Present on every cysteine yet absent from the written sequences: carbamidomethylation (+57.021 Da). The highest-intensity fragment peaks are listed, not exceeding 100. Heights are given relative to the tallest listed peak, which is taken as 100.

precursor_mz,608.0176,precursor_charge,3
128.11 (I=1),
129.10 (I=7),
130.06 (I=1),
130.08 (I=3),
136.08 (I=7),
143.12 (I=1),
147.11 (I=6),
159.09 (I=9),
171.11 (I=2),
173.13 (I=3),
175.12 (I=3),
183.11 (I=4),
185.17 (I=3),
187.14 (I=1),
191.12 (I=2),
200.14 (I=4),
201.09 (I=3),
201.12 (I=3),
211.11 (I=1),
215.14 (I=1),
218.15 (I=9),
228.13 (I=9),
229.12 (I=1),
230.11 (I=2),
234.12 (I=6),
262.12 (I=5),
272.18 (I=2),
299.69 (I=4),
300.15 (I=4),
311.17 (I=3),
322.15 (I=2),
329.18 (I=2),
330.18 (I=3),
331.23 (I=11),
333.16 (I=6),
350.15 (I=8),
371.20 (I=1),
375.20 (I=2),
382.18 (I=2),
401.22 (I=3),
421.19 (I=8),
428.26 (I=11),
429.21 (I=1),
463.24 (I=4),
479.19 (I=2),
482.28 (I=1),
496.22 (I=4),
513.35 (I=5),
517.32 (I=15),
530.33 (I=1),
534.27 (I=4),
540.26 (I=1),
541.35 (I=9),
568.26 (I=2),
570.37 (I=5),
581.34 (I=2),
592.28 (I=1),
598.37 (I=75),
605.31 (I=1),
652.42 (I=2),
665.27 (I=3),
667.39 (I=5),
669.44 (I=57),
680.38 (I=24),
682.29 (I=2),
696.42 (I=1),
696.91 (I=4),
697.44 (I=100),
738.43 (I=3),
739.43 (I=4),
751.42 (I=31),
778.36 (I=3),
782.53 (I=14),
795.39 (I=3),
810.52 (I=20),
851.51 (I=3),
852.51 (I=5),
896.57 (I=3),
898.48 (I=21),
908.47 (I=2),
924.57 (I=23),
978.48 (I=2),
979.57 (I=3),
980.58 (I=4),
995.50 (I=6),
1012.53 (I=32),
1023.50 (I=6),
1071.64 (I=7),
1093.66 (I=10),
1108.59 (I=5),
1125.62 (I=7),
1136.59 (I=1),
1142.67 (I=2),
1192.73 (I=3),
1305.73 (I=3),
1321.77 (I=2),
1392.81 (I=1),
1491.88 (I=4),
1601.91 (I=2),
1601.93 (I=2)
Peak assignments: 147.11 (y1); 218.15 (y2); 331.23 (y3); 517.32 (y4); 680.38 (y5); 751.42 (y6); 898.48 (y7); 1012.53 (y8); 1125.62 (y9); 428.26 (b4); 541.35 (b5); 598.37 (b6); 299.69 (b6^2); 697.44 (b7); 810.52 (b8); 924.57 (b9); 1071.64 (b10); 1142.67 (b11); 1305.73 (b12); 129.10 (y1-H2O); 130.08 (y1-NH3); 200.14 (y2-H2O); 201.12 (y2-NH3); 995.50 (y8-NH3); 1108.59 (y9-NH3); 581.34 (b6-NH3); 513.35 (a5); 570.37 (a6); 669.44 (a7); 782.53 (a8); 896.57 (a9); 143.12 (LG-CO internal); 171.11 (LG internal); 187.14 (TL-CO internal); 215.14 (TL internal); 228.13 (IN internal); 234.12 (NF-CO internal); 262.12 (NF internal); 322.15 (YW-CO internal); 333.16 (NFA internal); 350.15 (YW internal); 375.20 (INF internal); 382.18 (FAY internal); 421.19 (AYW internal); 463.24 (YWL internal); 496.22 (NFAY internal); 534.27 (AYWL internal); 568.26 (FAYW internal); 136.08 (imm Y); 159.09 (imm W)
ID: RTLGIGVINFAYWLAK
Confidence in the match: firm, 99%
Modified residues: none
Elemental formula: C88H136N22O20
Monoisotopic mass: 1821.0301 Da
Matched intensity: 82%
Bond coverage: 12 of 15
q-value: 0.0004
Observed mass: 1821.031 Da

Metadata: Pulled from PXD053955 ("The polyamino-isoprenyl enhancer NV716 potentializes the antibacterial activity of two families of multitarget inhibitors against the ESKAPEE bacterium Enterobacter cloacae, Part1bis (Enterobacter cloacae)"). The sample was taken from Enterobacter cloacae. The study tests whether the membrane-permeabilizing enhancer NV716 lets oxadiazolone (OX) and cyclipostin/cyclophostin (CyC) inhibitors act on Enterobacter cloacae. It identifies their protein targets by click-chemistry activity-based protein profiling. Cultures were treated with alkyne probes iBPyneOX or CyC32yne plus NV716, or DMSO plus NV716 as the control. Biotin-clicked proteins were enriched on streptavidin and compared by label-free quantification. The sample: strain: ATCC 23355; material: cell lysate; extract: streptavidin enrichment of click-labelled proteins. The proteins were cleaved with trypsin. Which instrument? Q Exactive Plus. Fragments with a clear isotope pattern were recalculated as singly charged ions.